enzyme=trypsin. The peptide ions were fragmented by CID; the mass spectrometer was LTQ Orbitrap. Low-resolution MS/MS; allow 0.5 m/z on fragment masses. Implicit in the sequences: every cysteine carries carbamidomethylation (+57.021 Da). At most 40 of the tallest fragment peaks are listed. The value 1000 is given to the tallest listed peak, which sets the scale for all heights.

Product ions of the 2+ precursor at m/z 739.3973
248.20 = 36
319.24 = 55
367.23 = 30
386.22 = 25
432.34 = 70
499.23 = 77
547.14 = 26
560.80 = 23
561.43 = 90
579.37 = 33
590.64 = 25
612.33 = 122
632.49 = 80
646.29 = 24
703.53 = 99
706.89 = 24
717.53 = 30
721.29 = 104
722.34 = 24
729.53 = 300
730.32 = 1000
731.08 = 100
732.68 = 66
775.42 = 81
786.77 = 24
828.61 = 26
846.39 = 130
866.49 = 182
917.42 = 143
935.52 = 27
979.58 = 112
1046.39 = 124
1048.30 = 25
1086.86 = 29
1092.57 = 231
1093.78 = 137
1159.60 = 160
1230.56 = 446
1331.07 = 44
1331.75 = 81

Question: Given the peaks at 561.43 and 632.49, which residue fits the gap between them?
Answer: Taking the difference yields 71.06, in agreement with alanine (A), residue mass 71.04.

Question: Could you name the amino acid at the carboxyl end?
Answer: Lysine [K].

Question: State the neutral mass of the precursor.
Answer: 1476.780 Da, obtained as 2 × (m/z − 1.00728).

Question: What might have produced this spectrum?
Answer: DAAGAILYAAELATK
Est. probability: 99%
Other possibilities: none in contention

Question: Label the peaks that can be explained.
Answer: y2 at 248.20; y3 at 319.24; b5 at 386.22; y4 at 432.34; b6 at 499.23; y5 at 561.43; b7 at 612.33; y6 at 632.49; y13^2+ at 646.29; y7 at 703.53; parent-18^2+ at 730.32; b8 at 775.42; b9 at 846.39; y8 at 866.49; b10 at 917.42; y9 at 979.58; b11 at 1046.39; y10 at 1092.57; b12 at 1159.60; b13 at 1230.56; b14 at 1331.75

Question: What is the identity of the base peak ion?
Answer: m/z 730.32: parent-18^2+, the whole peptide after loss of water.

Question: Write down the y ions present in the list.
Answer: y2, y3, y4, y5, y6, y7, y8, y9, y10 and y13.

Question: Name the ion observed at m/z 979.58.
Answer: m/z 979.58 represents y9, namely the last 9 residues (LYAAELATK), charge 1+.

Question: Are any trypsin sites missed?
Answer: Missed sites: 0.